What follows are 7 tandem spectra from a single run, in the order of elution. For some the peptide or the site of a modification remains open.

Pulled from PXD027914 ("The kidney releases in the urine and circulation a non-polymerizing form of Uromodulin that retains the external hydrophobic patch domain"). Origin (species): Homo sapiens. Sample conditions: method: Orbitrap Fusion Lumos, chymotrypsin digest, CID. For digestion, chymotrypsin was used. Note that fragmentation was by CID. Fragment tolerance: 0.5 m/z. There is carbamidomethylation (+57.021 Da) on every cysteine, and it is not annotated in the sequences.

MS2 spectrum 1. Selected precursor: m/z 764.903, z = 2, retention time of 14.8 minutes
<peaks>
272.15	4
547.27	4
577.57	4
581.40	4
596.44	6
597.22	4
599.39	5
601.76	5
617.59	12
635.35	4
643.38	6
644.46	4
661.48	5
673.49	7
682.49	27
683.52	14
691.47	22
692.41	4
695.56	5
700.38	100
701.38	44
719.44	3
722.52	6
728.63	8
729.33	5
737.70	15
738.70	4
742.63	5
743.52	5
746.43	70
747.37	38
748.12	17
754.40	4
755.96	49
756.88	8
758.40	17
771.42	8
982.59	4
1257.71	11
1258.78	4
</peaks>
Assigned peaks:
547.27	y4
661.48	y5 +N
758.40	y6 +P
1257.71	y10
272.15	b2 +RD
771.42	b6
982.59	b8 +PN
682.49	b11^2+ +PQR
643.38	y5-18
754.40	b6-17
755.96	p-18^2+
1258.78	y10 M+1
Top candidate: RDKKNEPNPQRF
Assignment confidence: good
Calculated monoisotopic mass: 1527.7906 Da; Share of listed intensity explained: 25%; Cleavage: one end was not made by the enzyme

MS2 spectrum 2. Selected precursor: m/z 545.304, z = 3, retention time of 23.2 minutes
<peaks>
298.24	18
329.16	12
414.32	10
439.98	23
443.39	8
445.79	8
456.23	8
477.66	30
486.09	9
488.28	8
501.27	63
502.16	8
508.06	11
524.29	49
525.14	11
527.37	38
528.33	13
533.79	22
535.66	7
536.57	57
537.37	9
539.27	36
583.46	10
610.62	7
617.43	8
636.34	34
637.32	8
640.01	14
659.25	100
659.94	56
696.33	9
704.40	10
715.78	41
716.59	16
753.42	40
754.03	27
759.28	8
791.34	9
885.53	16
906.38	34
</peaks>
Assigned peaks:
636.34	y5
583.46	y10^2+
640.01	y11^2+ +L
696.33	y12^2+ +I
753.42	y13^2+ +N
329.16	b6^2+
885.53	b8 +NN
443.39	b8^2+
539.27	p-18^3+
637.32	y5 M+1
Top candidate: KNILTSNNIDVKKM[+15.9949]
Assignment confidence: firm
Calculated monoisotopic mass: 1632.8869 Da; Share of listed intensity explained: 21%; Cleavage: one end was not made by the enzyme

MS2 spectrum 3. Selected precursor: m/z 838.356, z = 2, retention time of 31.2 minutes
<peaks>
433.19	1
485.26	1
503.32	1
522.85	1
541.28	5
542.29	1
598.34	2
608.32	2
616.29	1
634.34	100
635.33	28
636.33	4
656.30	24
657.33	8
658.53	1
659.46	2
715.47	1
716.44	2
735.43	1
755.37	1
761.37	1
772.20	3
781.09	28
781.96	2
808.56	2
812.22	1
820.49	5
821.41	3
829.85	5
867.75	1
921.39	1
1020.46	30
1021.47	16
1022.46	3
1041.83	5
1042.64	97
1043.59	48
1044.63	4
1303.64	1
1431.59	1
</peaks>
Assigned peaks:
656.30	y6
761.37	b7
921.39	b8 +C
1020.46	b9 +V
781.09	b14^2+
541.28	y5-18
657.33	y6 M+1
1021.47	b9 M+1
Top candidate: TMADRGECVPGEQEP
Assignment confidence: firm
Calculated monoisotopic mass: 1674.6978 Da; Share of listed intensity explained: 25%; Cleavage: one end was not made by the enzyme

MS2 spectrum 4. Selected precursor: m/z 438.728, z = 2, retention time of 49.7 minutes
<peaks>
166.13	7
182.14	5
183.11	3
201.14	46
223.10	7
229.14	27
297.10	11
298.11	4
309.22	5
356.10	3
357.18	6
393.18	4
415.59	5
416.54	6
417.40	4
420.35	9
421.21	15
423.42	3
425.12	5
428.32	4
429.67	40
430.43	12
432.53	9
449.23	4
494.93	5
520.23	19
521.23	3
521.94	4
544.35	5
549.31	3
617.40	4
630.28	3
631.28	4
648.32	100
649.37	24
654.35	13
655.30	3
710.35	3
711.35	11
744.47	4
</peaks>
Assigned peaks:
166.13	y1 +F
223.10	y2 +G
449.23	y4 +PE
520.23	y5 +A
648.32	y6 +K
229.14	b2 +DI
357.18	b3 +K
428.32	b4 +A
654.35	b6 +PE
711.35	b7 +G
630.28	y6-18
631.28	y6-17
744.47	y7-17
201.14	a2
429.67	p-18^2+
521.23	y5 M+1
649.37	y6 M+1
655.30	b6 M+1
Top candidate: DIKAPEGF
Assignment confidence: firm
Calculated monoisotopic mass: 875.4389 Da; Share of listed intensity explained: 72%; Cleavage: one end was not made by the enzyme

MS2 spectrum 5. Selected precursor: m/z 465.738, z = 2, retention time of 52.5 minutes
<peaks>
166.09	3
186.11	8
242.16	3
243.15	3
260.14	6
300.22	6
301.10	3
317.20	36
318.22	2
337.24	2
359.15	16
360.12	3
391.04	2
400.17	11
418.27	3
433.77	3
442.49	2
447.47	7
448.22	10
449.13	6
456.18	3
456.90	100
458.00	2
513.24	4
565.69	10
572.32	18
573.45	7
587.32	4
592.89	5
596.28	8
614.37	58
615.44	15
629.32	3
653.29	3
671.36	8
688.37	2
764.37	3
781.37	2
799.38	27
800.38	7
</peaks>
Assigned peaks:
260.14	y2 +QL
317.20	y3 +G
418.27	y4 +T
572.32	y6 +PG
629.32	y7 +G
359.15	b4
456.18	b5 +P
513.24	b6 +G
614.37	b7 +T
671.36	b8 +G
799.38	b9 +Q
242.16	y2-18
300.22	y3-17
400.17	y4-18
596.28	b7-18
653.29	b8-18
781.37	b9-18
456.90	p-18^2+
360.12	b4 M+1
573.45	y6 M+1
615.44	b7 M+1
800.38	b9 M+1
Top candidate: FGPGPGTGQL
Assignment confidence: firm
Calculated monoisotopic mass: 929.4607 Da; Share of listed intensity explained: 81%; Cleavage: one end was not made by the enzyme

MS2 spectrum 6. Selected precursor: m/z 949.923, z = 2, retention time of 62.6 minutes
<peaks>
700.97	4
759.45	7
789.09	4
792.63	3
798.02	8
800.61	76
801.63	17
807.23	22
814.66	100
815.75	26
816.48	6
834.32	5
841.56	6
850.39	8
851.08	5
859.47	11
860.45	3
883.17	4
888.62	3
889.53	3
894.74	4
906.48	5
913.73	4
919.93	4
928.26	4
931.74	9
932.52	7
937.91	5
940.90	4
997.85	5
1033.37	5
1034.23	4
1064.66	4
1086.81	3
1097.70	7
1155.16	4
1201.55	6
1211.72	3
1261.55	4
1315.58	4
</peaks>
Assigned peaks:
1261.55	y11
1201.55	b12
859.47	b17^2+
Top candidate: HVGSVSASTM[+15.9949]DLNSN[+0.9840]ISY
Assignment confidence: tentative
Close rivals: HVGSVSASTM[+15.9949]DLN[+0.9840]SNISY [speculative]
Too few site-determining ions to place the modification firmly.

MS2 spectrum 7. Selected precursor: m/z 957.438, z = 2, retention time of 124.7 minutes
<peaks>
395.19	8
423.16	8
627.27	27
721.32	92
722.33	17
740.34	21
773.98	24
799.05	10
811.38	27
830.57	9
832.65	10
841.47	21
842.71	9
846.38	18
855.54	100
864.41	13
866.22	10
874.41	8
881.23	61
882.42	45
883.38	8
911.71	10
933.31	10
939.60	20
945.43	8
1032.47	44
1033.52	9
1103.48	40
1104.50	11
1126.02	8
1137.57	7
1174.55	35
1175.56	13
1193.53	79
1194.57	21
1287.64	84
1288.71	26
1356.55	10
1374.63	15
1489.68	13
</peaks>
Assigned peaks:
627.27	y5
740.34	y6 +L
811.38	y7 +A
882.42	y8 +A
1193.53	y11 +PDV
1356.55	y12 +Y
721.32	b7
933.31	b9 +PD
1032.47	b10 +V
1103.48	b11 +A
1174.55	b12 +A
1287.64	b13 +L
1374.63	b14 +S
1489.68	b15 +D
773.98	b16^2+ +G
855.54	b17^2+ or y16-18^2+
864.41	y8-18 or y16^2+
883.38	y8 M+1
1033.52	b10 M+1
1104.50	b11 M+1
1194.57	y11 M+1
1288.71	b13 M+1
Top candidate: N[+0.9840]ASGRAYPDVAALSDGYW
Assignment confidence: good
Calculated monoisotopic mass: 1912.8592 Da; Share of listed intensity explained: 75%